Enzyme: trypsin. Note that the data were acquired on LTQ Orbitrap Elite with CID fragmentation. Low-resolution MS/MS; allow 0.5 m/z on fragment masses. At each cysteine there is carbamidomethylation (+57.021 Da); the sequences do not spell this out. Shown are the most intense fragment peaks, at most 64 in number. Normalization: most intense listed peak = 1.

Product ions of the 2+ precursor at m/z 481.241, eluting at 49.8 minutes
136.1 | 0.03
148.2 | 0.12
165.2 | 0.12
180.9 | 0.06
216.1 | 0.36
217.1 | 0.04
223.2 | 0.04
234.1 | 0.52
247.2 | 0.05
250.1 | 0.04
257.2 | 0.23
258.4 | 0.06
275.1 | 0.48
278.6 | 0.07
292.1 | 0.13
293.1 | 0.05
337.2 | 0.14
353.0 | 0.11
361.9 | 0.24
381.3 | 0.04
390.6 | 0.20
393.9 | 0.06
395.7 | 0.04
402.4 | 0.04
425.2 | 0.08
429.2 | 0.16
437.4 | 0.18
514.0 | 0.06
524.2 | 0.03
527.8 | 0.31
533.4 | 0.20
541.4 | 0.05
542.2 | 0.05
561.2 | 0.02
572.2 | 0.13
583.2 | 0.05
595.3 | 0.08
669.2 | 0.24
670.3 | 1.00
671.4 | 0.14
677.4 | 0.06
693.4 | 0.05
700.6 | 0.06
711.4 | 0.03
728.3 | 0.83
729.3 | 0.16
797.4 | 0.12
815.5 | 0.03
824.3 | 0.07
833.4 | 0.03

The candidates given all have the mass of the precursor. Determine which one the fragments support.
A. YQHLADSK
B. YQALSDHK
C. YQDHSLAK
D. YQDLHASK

Answer: A (YQHLADSK).

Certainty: secure
Matched peaks:
- y2-H2O, 216.1
- y2, 234.1
- b2-NH3, 275.1
- b2, 292.1
- b3, 429.2
- b4-H2O, 524.2
- y5, 533.4
- b4, 542.2
- b5-H2O, 595.3
- y6, 670.3
- y6 13C, 671.4
- b6-NH3, 711.4
- b6, 728.3
- b6 13C, 729.3
- b7-H2O, 797.4
- b7, 815.5